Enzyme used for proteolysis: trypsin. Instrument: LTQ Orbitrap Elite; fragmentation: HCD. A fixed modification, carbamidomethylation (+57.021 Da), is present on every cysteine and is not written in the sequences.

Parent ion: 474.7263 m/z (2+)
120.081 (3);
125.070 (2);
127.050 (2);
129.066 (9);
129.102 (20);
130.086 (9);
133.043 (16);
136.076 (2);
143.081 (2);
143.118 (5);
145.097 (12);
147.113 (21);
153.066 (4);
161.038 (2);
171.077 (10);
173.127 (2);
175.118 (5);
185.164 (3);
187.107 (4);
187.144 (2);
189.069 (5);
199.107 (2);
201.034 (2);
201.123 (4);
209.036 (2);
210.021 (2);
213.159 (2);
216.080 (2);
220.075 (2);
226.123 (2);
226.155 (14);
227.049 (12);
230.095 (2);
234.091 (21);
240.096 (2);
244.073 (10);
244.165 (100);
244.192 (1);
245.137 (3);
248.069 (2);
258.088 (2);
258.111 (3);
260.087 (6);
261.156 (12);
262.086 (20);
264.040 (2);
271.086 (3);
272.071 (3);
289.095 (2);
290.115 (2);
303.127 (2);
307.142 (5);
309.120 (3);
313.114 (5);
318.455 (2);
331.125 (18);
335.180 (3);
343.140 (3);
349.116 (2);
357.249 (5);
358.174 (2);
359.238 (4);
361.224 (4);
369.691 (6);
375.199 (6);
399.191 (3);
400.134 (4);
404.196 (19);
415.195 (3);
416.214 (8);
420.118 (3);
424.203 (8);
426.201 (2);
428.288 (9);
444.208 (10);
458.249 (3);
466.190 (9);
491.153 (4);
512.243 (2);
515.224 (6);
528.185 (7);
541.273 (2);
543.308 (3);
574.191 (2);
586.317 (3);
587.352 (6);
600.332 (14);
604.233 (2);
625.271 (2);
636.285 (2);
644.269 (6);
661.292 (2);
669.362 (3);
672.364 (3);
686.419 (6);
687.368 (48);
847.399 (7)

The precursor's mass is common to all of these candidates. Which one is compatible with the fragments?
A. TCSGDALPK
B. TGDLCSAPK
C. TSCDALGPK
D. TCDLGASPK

The answer is TCSGDALPK, option A.

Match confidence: secure, 99%
Annotated peaks:
y1-H2O: 129.10
y1-NH3: 130.09
imm(C(cam)): 133.04
y1: 147.11
internal CS-CO: 220.08
y2-H2O: 226.16
a2: 234.09
b2-H2O: 244.07
y2: 244.17
internal CS: 248.07
internal SGD: 260.09
b2: 262.09
internal SGDA: 331.13
y7-H2O(2+): 335.18
b3: 349.12
y3: 357.25
y8-H2O(2+): 415.20
internal CSGD: 420.12
y8(2+): 424.20
y4: 428.29
y5: 543.31
b6-H2O: 574.19
y6: 600.33
y7-H2O: 669.36
y7: 687.37
y8: 847.40